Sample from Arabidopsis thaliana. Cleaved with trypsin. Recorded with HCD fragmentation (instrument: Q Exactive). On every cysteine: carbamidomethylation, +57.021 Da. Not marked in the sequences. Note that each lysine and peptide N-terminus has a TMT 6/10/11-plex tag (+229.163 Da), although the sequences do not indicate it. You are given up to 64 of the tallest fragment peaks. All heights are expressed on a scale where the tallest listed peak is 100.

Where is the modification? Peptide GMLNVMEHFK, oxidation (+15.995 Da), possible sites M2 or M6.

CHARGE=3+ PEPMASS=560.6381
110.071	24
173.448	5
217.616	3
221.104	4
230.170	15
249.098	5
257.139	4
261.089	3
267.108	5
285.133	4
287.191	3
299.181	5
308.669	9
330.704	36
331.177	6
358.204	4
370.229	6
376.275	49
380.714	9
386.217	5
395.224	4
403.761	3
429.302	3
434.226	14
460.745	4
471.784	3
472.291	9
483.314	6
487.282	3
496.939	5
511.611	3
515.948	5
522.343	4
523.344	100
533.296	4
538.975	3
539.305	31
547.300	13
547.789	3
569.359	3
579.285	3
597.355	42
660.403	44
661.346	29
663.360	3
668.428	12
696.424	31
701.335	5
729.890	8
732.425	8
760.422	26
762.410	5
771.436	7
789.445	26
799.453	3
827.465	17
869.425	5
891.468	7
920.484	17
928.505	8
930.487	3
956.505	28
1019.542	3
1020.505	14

Localized to M2: GM[Oxidation]LNVMEHFK. b2 at 434.226, b5 at 760.422 and y5 at 920.484: consistent with M2, not with M6.

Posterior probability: 99%
Explained peaks:
110.071 imm(H)
230.170 intact tag
249.098 EH-18 internal
257.139 HF-28 internal
261.089 ME internal
267.108 EH internal
285.133 HF internal
287.191 b1
330.704 y3(2+)
370.229 b2-64
376.275 y1
386.217 y4-18(2+)
395.224 y4(2+)
434.226 b2
460.745 y5(2+)
483.314 b3-64
523.344 y2
539.305 parent-64(3+)
579.285 b8(2+)
597.355 b4-64
660.403 y3
696.424 b5-64
732.425 a5
760.422 b5
771.436 y4-18
789.445 y4
827.465 b6-64
891.468 b6
920.484 y5
956.505 b7-64
1020.505 b7